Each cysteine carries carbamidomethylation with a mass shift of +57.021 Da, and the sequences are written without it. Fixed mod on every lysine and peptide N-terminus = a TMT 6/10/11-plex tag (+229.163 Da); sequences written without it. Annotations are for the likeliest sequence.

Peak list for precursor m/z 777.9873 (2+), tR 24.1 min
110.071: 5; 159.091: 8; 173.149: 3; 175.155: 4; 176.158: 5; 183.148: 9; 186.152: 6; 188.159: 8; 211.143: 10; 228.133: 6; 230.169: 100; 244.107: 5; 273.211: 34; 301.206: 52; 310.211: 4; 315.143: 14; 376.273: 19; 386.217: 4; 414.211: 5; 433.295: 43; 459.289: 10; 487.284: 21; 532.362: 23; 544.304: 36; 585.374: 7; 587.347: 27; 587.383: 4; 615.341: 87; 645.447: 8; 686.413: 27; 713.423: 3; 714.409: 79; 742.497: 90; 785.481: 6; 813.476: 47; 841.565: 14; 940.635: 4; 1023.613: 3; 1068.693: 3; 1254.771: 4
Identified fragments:
mz,ion
376.273,y1
433.295,y2
532.362,y3
645.447,y4
742.497,y5
841.565,y6
940.635,y7
1068.693,y9
1254.771,y10
301.206,b1
487.284,b2
544.304,b3
615.341,b4
714.409,b5
813.476,b6
1023.613,b8
273.211,a1
459.289,a2
587.347,a4
686.413,a5
785.481,a6
183.148,int(PL-CO)
211.143,int(PL)
228.133,int(GAV)
244.107,int(WG)
310.211,int(VPL)
315.143,int(WGA)
414.211,int(WGAV)
159.091,immonium W
230.169,cleaved tag
Candidates, best first:
- AWGAVVPLVGK, 99%
Mods: only the fixed ones | Calculated monoisotopic mass: 1553.9699 Da | Intensity explained: 94% | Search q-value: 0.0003 | Order not shown by the fragments: none

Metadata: Protease: trypsin. Peptide fragmentation: HCD.